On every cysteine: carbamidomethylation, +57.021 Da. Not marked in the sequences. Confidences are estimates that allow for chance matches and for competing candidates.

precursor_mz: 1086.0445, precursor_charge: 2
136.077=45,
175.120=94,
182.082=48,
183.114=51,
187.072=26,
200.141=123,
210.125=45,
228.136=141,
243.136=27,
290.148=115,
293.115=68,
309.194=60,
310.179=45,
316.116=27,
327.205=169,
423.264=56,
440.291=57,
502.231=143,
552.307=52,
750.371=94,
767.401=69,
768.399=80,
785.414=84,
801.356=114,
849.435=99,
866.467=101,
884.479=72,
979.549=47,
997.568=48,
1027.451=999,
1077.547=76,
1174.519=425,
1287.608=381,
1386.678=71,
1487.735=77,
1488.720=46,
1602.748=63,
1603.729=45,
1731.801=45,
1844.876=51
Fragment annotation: 175.120 y1 +R; 290.148 y2 +D; 502.231 y4 +PD; 801.356 y8; 1027.451 y10 +PE; 1174.519 y11 +F; 1287.608 y12 +L; 1386.678 y13 +V; 1487.735 y14 +T; 1602.748 y15 +D; 1731.801 y16 +E; 1844.876 y17 +L; 228.136 b2 +QV; 327.205 b3 +V; 440.291 b4 +L; 785.414 b7 +EDT; 884.479 b8 +V; 997.568 b9 +L; 210.125 b2-H2O; 309.194 b3-H2O; 310.179 b3-NH3; 423.264 b4-NH3; 552.307 b5-NH3; 767.401 b7-H2O; 866.467 b8-H2O; 979.549 b9-H2O; 200.141 a2; 1077.547 parent-NH3^2+; 187.072 EG internal; 243.136 LE internal
Matches: {"QVVLEDTVLFPEGGGQPDDR": 0.99}
Error: +9.3 ppm | Share of listed intensity explained: 87% | Backbone bonds with an ion: 13 of 19 | Precursor neutral mass: 2170.074 Da | Stretches of unproven order: Q1-V2, P11-E12, G13-Q16, P17-D18

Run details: Organism(s): Homo sapiens. MS2 fragmentation method: HCD.